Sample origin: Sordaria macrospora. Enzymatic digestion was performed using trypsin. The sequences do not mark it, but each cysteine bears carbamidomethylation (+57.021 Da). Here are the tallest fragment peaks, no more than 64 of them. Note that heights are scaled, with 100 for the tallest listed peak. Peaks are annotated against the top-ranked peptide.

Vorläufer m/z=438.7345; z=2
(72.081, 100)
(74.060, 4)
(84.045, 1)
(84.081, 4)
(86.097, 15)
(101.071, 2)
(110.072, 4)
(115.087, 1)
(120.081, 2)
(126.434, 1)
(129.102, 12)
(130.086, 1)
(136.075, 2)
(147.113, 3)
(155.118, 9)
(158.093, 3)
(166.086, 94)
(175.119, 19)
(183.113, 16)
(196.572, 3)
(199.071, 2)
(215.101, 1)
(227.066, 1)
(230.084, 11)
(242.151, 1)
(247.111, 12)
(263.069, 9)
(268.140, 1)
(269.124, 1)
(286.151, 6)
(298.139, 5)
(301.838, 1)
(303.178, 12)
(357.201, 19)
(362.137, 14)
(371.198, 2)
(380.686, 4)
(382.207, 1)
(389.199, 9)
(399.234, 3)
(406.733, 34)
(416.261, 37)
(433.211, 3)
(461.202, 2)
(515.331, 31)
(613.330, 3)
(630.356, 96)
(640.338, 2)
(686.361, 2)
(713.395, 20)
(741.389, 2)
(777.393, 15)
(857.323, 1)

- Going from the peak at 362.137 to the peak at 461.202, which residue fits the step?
  The peaks are 99.065 apart, matching valine (V) with residue mass 99.068.

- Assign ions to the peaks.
  175.119 is y1 +R | 303.178 is y2 +Q | 416.261 is y3 +L | 515.331 is y4 +V | 630.356 is y5 +D | 777.393 is y6 +M[Oxidation] | 389.199 is y6++ | 247.111 is b2 +VM[Oxidation] | 362.137 is b3 +D | 461.202 is b4 +V | 158.093 is y1-NH3 | 286.151 is y2-NH3 | 399.234 is y3-NH3 | 613.330 is y5-NH3 | 713.395 is y6-CH4SO | 357.201 is y6-CH4SO++ | 380.686 is y6-NH3++ | 183.113 is b2-CH4SO | 298.139 is b3-CH4SO | 433.211 is a4 | 406.733 is precursor-CH4SO++ | 215.101 is int. DV | 242.151 is int. LQ | 263.069 is int. M[Oxidation]D | 72.081 is immonium V | 84.045 is immonium Q-NH3 | 86.097 is immonium L/I | 101.071 is immonium Q

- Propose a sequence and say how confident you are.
  VM[Oxidation]DVLQR
Conf.: 0.99
Competing matches: n/a